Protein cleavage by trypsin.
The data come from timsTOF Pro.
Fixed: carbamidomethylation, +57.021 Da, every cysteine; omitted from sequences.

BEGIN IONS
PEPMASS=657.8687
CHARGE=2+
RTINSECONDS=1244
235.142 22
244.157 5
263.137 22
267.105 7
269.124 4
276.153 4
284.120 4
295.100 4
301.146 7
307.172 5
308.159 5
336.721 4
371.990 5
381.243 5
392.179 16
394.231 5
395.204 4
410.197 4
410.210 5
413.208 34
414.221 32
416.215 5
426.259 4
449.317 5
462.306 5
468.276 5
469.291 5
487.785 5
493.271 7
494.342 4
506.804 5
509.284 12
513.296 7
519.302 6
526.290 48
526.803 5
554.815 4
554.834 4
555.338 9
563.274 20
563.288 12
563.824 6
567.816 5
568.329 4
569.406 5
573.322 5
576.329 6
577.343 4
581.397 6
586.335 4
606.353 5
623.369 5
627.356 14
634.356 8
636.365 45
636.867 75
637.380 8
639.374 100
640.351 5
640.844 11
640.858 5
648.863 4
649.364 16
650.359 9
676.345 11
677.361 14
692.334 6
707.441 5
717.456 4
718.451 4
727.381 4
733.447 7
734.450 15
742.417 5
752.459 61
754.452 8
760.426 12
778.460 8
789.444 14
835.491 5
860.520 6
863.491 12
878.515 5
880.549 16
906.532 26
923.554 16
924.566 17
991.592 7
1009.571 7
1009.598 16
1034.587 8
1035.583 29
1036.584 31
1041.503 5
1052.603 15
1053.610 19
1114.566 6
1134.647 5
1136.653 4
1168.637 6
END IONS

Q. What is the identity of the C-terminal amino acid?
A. Lysine (K).

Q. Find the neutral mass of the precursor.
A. 1313.723 Da, i.e. (m/z − 1.00728) × 2.

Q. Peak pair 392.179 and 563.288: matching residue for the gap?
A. Between the peaks lies a gap of 171.109, matching lysine (K) with carbamylation, for which the residue mass is 171.101.

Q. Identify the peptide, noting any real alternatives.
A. YVEK[Carbamyl]IIIHEK
Confidence: 90%
Other candidates: none

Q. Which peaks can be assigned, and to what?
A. 235.14: a2 | 263.14: b2 | 267.11: internal-HE | 276.15: y2 | 301.15: internal-EK[Carbamyl] | 392.18: b3 | 395.20: y3-H2O | 413.21: y3 | 493.27: internal-IIHE | 513.30: internal-VEK[Carbamyl]I | 526.29: y4 | 526.80: y8²⁺ | 563.29: b4 | 567.82: y9-NH3²⁺ | 576.33: y9²⁺ | 639.37: y5 | 648.86: precursor-H2O²⁺ | 649.36: precursor-NH3²⁺ | 734.45: y6-H2O | 752.46: y6 | 789.44: b6 | 906.53: y7-NH3 | 923.55: y7 | 1034.59: y8-H2O | 1035.58: y8-NH3 | 1036.58: y8-NH3 iso1 | 1052.60: y8 | 1053.61: y8 iso1 | 1134.65: y9-NH3 | 1168.64: b9

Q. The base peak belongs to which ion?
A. The peak at m/z 639.374 comes from y5, that is, the last 5 residues (IIHEK), charge 1+.

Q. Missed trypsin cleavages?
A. None present.